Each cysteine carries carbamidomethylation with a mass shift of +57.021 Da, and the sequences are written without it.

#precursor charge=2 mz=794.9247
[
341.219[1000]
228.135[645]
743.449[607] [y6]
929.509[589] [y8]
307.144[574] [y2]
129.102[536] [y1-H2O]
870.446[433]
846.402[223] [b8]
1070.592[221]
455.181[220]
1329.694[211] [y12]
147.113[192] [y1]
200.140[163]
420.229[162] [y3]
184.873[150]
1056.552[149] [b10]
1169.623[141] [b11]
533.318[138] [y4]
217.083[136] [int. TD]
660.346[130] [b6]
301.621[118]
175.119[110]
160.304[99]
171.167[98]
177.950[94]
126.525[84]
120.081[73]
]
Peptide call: KMTDAIGEPILLCK (firm, 99%)
Mods: only the fixed ones
Elemental formula: C69H121N17O21S2
Explained intensity: 52%
Cleavages seen: 7 of 13
Protein match: Asparagine--tRNA ligase, cytoplasmic (LOC113503013, A0A7E5WIQ6)
Protein positions: 432-445
Taxon: Trichoplusia ni

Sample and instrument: Species listed for the study: Spodoptera frugiperda and Trichoplusia ni. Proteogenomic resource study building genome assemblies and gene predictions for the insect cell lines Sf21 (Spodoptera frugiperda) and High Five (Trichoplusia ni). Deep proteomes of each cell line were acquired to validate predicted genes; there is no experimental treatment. Enzyme: trypsin. Note that fragments of known charge are reported as if singly charged.